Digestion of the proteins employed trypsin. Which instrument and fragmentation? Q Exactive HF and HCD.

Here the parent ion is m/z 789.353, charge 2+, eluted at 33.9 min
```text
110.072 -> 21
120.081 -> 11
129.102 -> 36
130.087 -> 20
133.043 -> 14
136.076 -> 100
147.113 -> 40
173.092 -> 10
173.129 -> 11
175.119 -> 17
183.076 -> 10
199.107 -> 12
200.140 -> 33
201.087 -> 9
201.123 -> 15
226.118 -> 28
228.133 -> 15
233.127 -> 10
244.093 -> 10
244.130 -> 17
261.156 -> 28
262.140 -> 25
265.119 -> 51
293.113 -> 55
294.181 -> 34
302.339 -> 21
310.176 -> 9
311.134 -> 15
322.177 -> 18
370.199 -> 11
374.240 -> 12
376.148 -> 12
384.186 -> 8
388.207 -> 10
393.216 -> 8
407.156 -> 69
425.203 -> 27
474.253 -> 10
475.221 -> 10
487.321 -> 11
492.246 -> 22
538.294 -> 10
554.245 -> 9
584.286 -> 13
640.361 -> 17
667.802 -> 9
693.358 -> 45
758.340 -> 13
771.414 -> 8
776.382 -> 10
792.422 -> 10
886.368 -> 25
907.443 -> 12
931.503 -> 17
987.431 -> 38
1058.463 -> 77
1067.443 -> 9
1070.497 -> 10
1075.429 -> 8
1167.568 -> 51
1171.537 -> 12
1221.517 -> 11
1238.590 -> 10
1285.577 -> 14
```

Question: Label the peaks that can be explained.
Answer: imm(Y) = 136.08, y9 = 1058.46, b3 = 407.16, b2 = 293.11, a2 = 265.12, y1 = 147.11, y8 = 987.43, y1-H2O = 129.10, internal-NI-CO = 200.14, y3 = 425.20, y2 = 262.14, y7 = 886.37, y1-NH3 = 130.09, y2-H2O = 244.13, internal-NI = 228.13, imm(C(cam)) = 133.04, y11 = 1285.58, y10 = 1171.54, internal-EN = 244.09, internal-AT = 173.09, y4 = 538.29

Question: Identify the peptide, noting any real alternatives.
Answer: YENIATGC(cam)MLYDK [99%]

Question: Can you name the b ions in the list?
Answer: b2 and b3.